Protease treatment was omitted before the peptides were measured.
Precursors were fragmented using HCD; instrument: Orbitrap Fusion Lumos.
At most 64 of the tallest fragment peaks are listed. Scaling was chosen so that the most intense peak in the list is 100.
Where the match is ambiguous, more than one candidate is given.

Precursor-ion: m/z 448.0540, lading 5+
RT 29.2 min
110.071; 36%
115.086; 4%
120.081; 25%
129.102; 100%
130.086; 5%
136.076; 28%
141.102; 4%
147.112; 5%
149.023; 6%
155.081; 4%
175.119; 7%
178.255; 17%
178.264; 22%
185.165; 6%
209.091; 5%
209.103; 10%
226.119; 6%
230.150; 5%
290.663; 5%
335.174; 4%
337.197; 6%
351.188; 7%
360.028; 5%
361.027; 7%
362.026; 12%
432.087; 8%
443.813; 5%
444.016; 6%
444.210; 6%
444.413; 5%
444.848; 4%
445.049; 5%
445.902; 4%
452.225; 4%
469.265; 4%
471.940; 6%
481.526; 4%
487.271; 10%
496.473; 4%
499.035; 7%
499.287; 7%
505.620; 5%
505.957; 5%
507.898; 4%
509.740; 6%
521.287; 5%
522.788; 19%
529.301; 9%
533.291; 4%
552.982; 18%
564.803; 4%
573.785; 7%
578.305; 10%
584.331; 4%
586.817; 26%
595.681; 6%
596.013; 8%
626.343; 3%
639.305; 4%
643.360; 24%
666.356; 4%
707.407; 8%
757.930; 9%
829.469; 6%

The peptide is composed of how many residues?
Residue count: 20.

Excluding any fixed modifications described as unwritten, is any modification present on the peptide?
Modifications to report: none.

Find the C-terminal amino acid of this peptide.
R = arginine.

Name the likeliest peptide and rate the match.
DKAHKAATKIQASFRGHITR
Est. probability: 99%

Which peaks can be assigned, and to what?
ion	m/z
y1 +R	175.119
y8^2+	487.271
y9^2+ +A	522.788
y10^2+ +Q	586.817
y11^2+ +I	643.360
y12^2+ +K	707.407
y12^3+	471.940
y13^2+ +T	757.930
y13^3+	505.620
y14^3+ +A	529.301
y15^3+ +A	552.982
y16^3+ +K	595.681
b4	452.225
b5^2+ +K	290.663
y10-17^2+	578.305
b2-18	226.119
internal KAH	337.197
internal RGH	351.188
imm H	110.071
imm F	120.081
y13^3+ isotope	505.957
y16^3+ isotope	596.013

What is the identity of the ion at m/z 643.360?
The peak at m/z 643.360 comes from y11^2+, that is, the last 11 residues (IQASFRGHITR), charge 2+.

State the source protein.
Neuromodulin (GAP43, P17677), residues 29 to 48.

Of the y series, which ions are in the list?
y1, y8, y9, y10, y11, y12, y13, y14, y15 and y16.